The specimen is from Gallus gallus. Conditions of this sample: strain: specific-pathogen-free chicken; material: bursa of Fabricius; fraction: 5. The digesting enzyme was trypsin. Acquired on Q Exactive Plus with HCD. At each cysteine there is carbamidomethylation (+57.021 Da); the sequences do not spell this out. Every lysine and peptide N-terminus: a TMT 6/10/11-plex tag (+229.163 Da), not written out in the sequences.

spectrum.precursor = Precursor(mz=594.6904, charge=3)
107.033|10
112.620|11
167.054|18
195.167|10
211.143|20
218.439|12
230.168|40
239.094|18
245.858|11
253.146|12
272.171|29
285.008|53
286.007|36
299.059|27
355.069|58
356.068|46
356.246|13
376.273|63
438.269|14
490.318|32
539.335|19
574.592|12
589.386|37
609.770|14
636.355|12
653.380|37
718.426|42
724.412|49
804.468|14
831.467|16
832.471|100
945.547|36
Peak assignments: 230.168 is intact tag | 376.273 is y1 | 490.318 is b2 | 539.335 is y2 | 589.386 is b3 | 636.355 is y3-17 | 653.380 is y3 | 718.426 is b4 | 724.412 is y4 | 832.471 is b5 | 945.547 is b6
Leading candidate: FLVENILANYK, 0.99
Mods: only the fixed ones
Elemental formula: C79[13C]8H138N16[15N]2O21
Cleavages seen: 9 of 10
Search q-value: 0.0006
Protein: Ras-related protein Rab (RAB32, A0A8V0XTJ4)
Protein positions: 180-190
Species: Gallus gallus
Residues the ladder does not order: F1-L2